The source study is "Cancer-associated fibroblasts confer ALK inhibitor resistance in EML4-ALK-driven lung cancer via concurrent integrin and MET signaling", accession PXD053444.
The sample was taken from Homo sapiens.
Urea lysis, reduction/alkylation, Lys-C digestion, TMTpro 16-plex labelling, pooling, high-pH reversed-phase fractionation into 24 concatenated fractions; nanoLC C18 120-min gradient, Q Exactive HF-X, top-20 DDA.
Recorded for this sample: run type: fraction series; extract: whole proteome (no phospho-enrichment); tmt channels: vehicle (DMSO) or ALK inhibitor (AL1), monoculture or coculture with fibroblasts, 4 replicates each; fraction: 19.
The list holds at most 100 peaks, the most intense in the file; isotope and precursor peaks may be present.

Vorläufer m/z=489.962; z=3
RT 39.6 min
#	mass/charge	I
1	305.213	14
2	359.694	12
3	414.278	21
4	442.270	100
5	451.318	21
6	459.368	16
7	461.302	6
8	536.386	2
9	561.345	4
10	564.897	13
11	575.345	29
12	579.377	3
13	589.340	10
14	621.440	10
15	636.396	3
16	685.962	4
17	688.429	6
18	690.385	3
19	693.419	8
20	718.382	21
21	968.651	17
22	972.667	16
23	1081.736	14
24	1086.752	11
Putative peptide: (tmtpro)-GVNLSGGQK(tmtpro)
P(correct): 0.99
Formula: C51[13C]14H112N14[15N]4O19; Matched intensity: 25%; Bonds covered: 7 of 8; Source protein: Multidrug resistance-associated protein 1 (ABCC1, P33527); Taxon: Homo sapiens; Residues whose order the peaks leave open: G1-V2
Assignments:
305.21 → tag ion
451.32 → y1
461.30 → b2
575.35 → b3
579.38 → y2
636.40 → y3
688.43 → b4
693.42 → y4